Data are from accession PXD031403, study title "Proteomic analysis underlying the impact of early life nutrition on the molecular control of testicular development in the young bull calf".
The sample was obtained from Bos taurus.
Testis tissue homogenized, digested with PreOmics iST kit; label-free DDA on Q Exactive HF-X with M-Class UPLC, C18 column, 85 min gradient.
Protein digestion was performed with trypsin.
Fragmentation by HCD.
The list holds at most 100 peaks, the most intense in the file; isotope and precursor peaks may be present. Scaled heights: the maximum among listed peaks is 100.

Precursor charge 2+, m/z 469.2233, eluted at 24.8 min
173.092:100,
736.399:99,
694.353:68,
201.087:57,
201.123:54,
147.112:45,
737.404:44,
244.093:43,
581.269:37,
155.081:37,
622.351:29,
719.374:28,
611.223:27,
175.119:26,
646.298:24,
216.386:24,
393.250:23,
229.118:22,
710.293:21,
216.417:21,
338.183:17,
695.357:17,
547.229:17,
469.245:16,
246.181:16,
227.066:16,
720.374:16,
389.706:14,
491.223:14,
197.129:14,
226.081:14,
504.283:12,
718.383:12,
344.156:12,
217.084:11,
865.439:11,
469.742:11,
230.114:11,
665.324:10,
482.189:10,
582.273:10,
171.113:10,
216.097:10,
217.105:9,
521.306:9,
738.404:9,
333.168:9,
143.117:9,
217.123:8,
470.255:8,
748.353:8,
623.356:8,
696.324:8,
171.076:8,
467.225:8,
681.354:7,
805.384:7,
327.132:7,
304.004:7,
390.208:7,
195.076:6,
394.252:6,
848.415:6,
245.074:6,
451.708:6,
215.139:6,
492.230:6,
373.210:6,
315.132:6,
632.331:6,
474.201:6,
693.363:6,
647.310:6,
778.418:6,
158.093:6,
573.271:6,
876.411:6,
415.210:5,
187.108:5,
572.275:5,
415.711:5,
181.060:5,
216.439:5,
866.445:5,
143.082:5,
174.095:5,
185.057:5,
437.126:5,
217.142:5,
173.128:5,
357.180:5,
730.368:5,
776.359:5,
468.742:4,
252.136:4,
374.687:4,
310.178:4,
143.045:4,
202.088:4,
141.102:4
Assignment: DQLNEYR
Confidence in the match: confident, 98%
Modified residues: none
Chemical formula: C39H60N12O15
Theoretical neutral mass: 936.4301 Da
Error: +2.1 ppm
Intensity explained: 19%
Backbone bonds with an ion: 5 of 6
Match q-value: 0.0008
From protein: Plectin (PLEC, A0A3Q1MRS3)
Residues whose order the peaks leave open: D1-Q2
Peaks accounted for:
- 158.093: y1-NH3+
- 175.119: y1+
- 216.097: a2+
- 226.081: b2-H2O+
- 227.066: b2-NH3+
- 244.093: b2+
- 338.183: y2+
- 357.180: b3+
- 467.225: y3+
- 581.269: y4+
- 582.273: y4+ M+1
- 694.353: y5+
- 695.357: y5+ M+1
- 805.384: y6-NH3+
Probably mixed in: AENTQFVK (2+, m/z 468.74): y1+ 147.112, b2+ 201.087, y2+ 246.181, b3+ 315.132, y3+ 393.250, y4+ 521.306, y6+ 736.399, y7+ 865.439